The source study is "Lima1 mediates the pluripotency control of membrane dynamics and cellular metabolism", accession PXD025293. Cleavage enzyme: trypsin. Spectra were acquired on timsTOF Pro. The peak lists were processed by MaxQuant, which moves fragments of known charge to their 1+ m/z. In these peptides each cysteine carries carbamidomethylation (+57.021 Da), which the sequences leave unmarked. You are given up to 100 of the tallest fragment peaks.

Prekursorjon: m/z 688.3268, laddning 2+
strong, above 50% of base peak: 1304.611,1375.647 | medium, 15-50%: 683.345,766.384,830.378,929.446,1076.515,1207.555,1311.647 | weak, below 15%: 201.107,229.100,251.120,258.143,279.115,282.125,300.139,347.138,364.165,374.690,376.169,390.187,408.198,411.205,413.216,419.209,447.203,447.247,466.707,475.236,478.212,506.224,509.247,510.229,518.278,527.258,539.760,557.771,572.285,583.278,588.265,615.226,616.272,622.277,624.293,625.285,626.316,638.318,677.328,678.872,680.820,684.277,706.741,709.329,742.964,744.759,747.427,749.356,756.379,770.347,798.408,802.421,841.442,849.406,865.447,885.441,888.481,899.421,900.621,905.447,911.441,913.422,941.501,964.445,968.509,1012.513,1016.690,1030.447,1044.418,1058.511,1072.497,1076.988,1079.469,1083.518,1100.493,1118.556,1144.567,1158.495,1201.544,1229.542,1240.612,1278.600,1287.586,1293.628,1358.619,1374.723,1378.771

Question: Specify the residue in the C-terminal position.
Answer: K (lysine).

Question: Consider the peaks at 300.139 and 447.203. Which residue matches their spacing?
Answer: It works out to 147.064, which fits phenylalanine (F) (residue mass 147.068).

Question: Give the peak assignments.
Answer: y3 413.216; y4 527.258; y5 626.316; y6 683.345; y7 830.378; y8 929.446; y9 1076.515; y10 1207.555; y11 1304.611; b3 300.139; b4 447.203; b8 849.406; b10 1100.493; b11 1229.542; y2-H2O 258.143; y4-H2O 509.247; y4-NH3 510.229; y7-CH4SO 766.384; y8-CH4SO 865.447; y8-H2O 911.441; y9-CH4SO 1012.513; y9-H2O 1058.511; y11-CH4SO 1240.612; y11-NH3 1287.586; b3-H2O 282.125; a4 419.209; a10 1072.497; a11 1201.544; prec 1375.647; int. PMF 376.169; int. GVNH 408.198; int. PMFV 475.236

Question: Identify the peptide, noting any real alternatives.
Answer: APMFVM(+15.99)GVNHEK
Probability: 0.99
Could also be: nothing close

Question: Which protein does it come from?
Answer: Glyceraldehyde-3-phosphate dehydrogenase (Gapdh, P16858), residues 126 to 137; it is shared, with other genes numbering 3.